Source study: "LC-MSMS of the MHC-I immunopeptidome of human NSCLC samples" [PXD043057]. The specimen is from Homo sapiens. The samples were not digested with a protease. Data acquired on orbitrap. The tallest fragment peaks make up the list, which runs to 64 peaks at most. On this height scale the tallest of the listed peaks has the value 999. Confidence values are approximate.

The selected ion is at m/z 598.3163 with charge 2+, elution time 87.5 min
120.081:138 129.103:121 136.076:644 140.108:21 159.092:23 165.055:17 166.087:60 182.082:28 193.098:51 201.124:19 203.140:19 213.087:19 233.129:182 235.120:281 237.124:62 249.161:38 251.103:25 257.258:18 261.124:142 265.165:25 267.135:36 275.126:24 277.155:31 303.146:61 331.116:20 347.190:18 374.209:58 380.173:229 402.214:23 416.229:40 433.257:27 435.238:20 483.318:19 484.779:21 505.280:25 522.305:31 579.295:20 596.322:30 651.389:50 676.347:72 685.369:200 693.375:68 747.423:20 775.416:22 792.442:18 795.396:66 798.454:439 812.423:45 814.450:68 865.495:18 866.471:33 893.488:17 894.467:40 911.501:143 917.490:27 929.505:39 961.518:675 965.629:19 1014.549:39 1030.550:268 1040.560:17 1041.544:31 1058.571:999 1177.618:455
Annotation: 166.087 [y1 +F], 267.135 [y2 +T], 522.305 [y4 +RV], 685.369 [y5 +Y], 798.454 [y6 +I], 961.518 [y7 +Y], 1058.571 [y8 +P], 235.120 [b2 +HP], 929.505 [b7], 1030.550 [b8 +T], 505.280 [y4-NH3], 1040.560 [y8-H2O], 1041.544 [y8-NH3], 380.173 [b3-H2O], 812.423 [b6-H2O], 201.124 [internal VT], 233.129 [internal PY-CO], 249.161 [internal YI-CO], 261.124 [internal PY], 277.155 [internal YI], 374.209 [internal PYI], 433.257 [internal IYR], 596.322 [internal YIYR], 693.375 [internal PYIYR], 792.442 [internal PYIYRV], 120.081 [Imm-F], 136.076 [Imm-Y]
Leading candidate: HPYIYRVTF
Conf.: 0.99
Modified residues: none; Calculated mass: 1194.6186 Da; Mass error: -0.4 ppm; Protein: PX domain-containing protein kinase-like protein (PXK, Q7Z7A4); Location: 206-214; Species: Homo sapiens; Order taken from the database: R6-V7